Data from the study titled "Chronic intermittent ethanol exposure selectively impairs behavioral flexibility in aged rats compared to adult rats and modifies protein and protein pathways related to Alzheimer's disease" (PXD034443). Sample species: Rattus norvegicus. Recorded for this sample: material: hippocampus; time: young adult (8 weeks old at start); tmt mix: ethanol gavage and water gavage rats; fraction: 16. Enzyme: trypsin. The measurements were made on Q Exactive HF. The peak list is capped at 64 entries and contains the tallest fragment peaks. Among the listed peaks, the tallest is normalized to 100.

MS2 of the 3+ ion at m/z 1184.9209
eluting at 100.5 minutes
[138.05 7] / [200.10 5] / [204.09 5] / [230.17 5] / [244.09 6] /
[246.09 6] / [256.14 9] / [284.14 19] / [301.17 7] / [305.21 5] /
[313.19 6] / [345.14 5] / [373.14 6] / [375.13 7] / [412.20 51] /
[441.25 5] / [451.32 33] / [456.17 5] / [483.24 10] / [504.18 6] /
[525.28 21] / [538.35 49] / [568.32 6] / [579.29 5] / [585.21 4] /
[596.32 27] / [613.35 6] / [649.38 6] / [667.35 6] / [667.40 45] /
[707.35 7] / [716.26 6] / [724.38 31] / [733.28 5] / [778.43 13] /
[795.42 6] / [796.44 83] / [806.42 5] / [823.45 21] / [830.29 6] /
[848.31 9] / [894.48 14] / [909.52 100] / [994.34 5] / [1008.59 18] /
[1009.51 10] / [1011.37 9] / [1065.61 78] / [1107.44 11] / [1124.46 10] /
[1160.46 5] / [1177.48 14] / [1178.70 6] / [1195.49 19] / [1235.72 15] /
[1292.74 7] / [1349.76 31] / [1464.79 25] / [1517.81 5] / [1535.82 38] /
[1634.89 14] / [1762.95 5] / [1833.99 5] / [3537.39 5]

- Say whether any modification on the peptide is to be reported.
  Yes, it is modified: a TMTpro tag on K31.

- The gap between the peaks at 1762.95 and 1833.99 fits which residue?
  Measured gap 71.04 versus residue mass 71.04: a match to alanine (A).

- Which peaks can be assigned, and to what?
  451.32 [y1]; 538.35 [y2]; 667.40 [y3]; 796.44 [y4]; 909.52 [y5]; 1008.59 [y6]; 1065.61 [y7]; 1178.70 [y8]; 1235.72 [y9]; 1292.74 [y10]; 1349.76 [y11]; 1464.79 [y12]; 1535.82 [y13]; 1634.89 [y14]; 1762.95 [y15]; 1833.99 [y16]; 246.09 [b2]; 375.13 [b3]; 504.18 [b4]; 733.28 [b7]; 848.31 [b8]; 1011.37 [b9]; 1124.46 [b10]; 1195.49 [b11]; 649.38 [y3-H2O]; 778.43 [y4-H2O]; 724.38 [y12-NH3++]; 1517.81 [y13-H2O]; 716.26 [b7-NH3]; 830.29 [b8-H2O]; 994.34 [b9-NH3]; 1107.44 [b10-NH3]; 1177.48 [b11-H2O]; 200.10 [int AQ]; 244.09 [int NE]; 256.14 [int PW-CO]; 284.14 [int PW]; 313.19 [int QLA]; 345.14 [int TGAD]; 373.14 [int NEE]; 412.20 [int PWQ]; 441.25 [int QLAQ]; 483.24 [int APWQ]; 525.28 [int PWQL]; 596.32 [int PWQLA]; 305.21 [cleaved tag]

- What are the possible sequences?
  MNEETGADYLAPWQLAQVADGGGLGVIEESK[+304.2071], 99%

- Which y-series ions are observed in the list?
  y1, y2, y3, y4, y5, y6, y7, y8, y9, y10, y11, y12, y13, y14, y15 and y16.

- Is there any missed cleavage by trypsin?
  The peptide contains none.

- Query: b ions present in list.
  b2, b3, b4, b7, b8, b9, b10 and b11.